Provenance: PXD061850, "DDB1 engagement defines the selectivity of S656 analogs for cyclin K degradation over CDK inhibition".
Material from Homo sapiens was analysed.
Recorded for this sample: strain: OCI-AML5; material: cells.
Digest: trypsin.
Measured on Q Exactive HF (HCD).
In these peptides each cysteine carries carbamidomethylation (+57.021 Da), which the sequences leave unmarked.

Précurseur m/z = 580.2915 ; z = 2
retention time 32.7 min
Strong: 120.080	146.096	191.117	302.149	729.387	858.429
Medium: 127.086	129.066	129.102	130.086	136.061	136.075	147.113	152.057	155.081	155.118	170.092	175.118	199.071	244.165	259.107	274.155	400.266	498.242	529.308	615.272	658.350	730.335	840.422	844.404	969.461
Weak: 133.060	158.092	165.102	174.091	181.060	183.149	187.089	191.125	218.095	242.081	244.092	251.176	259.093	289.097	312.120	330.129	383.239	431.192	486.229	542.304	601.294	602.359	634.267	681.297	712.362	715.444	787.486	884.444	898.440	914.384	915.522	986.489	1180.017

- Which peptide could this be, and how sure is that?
  (+26.02)-FQEAEERPK, probability 85%; else none of these, probability 15%

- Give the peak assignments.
  120.080  imm F
129.102  y1-H2O
130.086  y1-NH3
146.096  a1
147.113  y1
174.091  b1
244.165  y2
259.093  int(EE)
274.155  a2
302.149  b2
312.120  int(EAE-H2O)
330.129  int(EAE)
383.239  y3-NH3
400.266  y3
431.192  b3
486.229  int(AEER)
529.308  y4
658.350  y5
712.362  y6-NH3
729.387  y6
840.422  y7-H2O
858.429  y7
969.461  y8-NH3
986.489  y8

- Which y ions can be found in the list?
  y1, y2, y3, y4, y5, y6, y7 and y8.